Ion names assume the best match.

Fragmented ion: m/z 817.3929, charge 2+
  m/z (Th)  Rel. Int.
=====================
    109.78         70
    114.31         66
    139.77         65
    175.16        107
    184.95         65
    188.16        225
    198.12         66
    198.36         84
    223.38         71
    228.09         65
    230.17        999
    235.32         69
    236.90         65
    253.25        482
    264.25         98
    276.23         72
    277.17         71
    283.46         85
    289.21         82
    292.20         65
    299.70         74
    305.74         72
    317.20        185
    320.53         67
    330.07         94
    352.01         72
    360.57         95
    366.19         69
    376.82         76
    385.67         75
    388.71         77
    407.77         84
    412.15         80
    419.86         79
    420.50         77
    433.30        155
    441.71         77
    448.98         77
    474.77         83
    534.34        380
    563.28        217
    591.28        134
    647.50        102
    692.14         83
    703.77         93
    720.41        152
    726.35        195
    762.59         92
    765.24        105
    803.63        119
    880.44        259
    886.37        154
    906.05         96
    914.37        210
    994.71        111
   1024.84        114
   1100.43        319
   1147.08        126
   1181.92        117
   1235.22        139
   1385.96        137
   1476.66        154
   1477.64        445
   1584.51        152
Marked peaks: whole tag 230.17, a1 289.21, b1 317.20, y2 433.30, y3 534.34, a4 563.28, b4 591.28, y5 720.41, y6 880.44, a6 886.37, b6 914.37, b8 1100.43
Likeliest peptide: [TMT6plex]-SGGC[Carbamidomethyl]YC[Carbamidomethyl]ADTGK[TMT6plex]
Estimated probability: 0.99
PTMs: a TMT 6/10/11-plex tag on the N-terminus, carbamidomethylation on C4, carbamidomethylation on C6 and a TMT 6/10/11-plex tag on K11; Error: +4.3 ppm; Explained intensity: 37%; Protein's organism: Mytilus galloprovincialis; Order taken from the database: G2-C4, A7-D8, G10-K11

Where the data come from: The sample was obtained from Mytilus galloprovincialis. The protease used was trypsin. Tandem mass spectra were obtained on LTQ Orbitrap Elite.